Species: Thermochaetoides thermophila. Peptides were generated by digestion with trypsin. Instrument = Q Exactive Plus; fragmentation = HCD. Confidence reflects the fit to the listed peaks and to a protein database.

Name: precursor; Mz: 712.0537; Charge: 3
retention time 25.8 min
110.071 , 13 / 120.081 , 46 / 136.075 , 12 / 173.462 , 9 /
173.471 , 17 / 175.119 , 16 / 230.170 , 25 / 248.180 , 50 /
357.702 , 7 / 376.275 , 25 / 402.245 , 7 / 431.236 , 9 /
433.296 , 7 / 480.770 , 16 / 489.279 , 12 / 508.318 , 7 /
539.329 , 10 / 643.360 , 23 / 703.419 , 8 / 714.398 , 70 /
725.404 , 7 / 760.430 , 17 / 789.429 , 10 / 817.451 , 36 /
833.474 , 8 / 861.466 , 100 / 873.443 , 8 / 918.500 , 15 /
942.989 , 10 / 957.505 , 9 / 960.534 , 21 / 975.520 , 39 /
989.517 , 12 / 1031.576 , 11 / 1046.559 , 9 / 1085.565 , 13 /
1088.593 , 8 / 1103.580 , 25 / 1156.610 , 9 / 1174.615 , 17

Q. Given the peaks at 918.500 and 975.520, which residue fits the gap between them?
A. The gap amounts to 57.020; the matching residue is glycine (G) at residue mass 57.021.

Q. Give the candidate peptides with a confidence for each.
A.
- [+229.1629]-GQLDAFVAGAGTGGTISGVAR: firm, 99%

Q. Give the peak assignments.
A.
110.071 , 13 n/a / 120.081 , 46 immonium F / 136.075 , 12 n/a / 173.462 , 9 n/a /
173.471 , 17 n/a / 175.119 , 16 y1 / 230.170 , 25 intact tag / 248.180 , 50 n/a /
357.702 , 7 n/a / 376.275 , 25 n/a / 402.245 , 7 y4 / 431.236 , 9 n/a /
433.296 , 7 n/a / 480.770 , 16 n/a / 489.279 , 12 y5 / 508.318 , 7 n/a /
539.329 , 10 n/a / 643.360 , 23 b4 / 703.419 , 8 n/a / 714.398 , 70 b5 /
725.404 , 7 n/a / 760.430 , 17 y8 / 789.429 , 10 n/a / 817.451 , 36 y9 /
833.474 , 8 a6 / 861.466 , 100 b6 / 873.443 , 8 n/a / 918.500 , 15 y10 /
942.989 , 10 n/a / 957.505 , 9 y11-H2O / 960.534 , 21 b7 / 975.520 , 39 y11 /
989.517 , 12 n/a / 1031.576 , 11 b8 / 1046.559 , 9 y12 / 1085.565 , 13 y13-H2O /
1088.593 , 8 b9 / 1103.580 , 25 y13 / 1156.610 , 9 y14-H2O / 1174.615 , 17 y14